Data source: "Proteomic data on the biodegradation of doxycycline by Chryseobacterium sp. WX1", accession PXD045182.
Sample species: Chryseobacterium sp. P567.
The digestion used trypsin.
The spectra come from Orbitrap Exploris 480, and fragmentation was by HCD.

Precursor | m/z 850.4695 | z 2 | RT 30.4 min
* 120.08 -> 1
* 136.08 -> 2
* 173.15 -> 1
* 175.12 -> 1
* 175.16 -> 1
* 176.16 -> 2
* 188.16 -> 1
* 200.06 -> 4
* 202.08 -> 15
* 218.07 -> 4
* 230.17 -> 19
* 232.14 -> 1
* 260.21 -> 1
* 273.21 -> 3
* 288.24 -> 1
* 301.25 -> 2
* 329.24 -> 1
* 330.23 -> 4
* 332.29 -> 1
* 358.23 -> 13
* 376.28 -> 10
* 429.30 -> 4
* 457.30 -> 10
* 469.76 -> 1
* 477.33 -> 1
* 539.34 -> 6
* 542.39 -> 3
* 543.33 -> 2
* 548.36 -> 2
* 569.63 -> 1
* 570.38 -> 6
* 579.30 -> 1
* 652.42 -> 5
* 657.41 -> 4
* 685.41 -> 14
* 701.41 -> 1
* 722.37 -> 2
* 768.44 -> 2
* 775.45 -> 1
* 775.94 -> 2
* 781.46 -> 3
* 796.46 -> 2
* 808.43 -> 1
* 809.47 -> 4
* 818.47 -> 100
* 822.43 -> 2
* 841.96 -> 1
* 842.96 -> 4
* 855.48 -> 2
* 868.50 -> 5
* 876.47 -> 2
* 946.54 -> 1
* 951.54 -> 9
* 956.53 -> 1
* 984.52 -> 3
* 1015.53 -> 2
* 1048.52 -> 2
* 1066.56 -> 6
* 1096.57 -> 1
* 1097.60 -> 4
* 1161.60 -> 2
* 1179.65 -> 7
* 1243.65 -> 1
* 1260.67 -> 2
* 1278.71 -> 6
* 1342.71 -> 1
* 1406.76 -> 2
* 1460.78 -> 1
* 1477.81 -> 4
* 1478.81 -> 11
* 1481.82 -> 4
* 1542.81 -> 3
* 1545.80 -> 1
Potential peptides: {"[+229.1629]-QVIDM[+15.9949]SELYK[+229.1629]": "confident"}
Precursor mass error: -1.4 ppm
Share of listed intensity explained: 73%
Cleavages seen: 9 of 9
From protein: tRNA-specific 2-thiouridylase MnmA (mnmA, A0AAD0YXP4)
Location: 67-76
Residues the ladder does not order: none
Labelled peaks: 376.28 y1, 539.34 y2, 652.42 y3, 781.46 y4, 868.50 y5, 1015.53 y6, 1243.65 y8, 1342.71 y9, 358.23 b1, 457.30 b2, 570.38 b3, 685.41 b4, 1048.52 b7, 1161.60 b8, 951.54 y6-CH4SO, 1066.56 y7-CH4SO, 1179.65 y8-CH4SO, 1278.71 y9-CH4SO, 768.44 b5-CH4SO, 855.48 b6-CH4SO, 984.52 b7-CH4SO, 1097.60 b8-CH4SO, 1260.67 b9-CH4SO, 330.23 a1, 429.30 a2, 542.39 a3, 657.41 a4, 818.47 prec-CH4SO++, 841.96 prec-NH3++, 136.08 immonium Y, 230.17 cleaved tag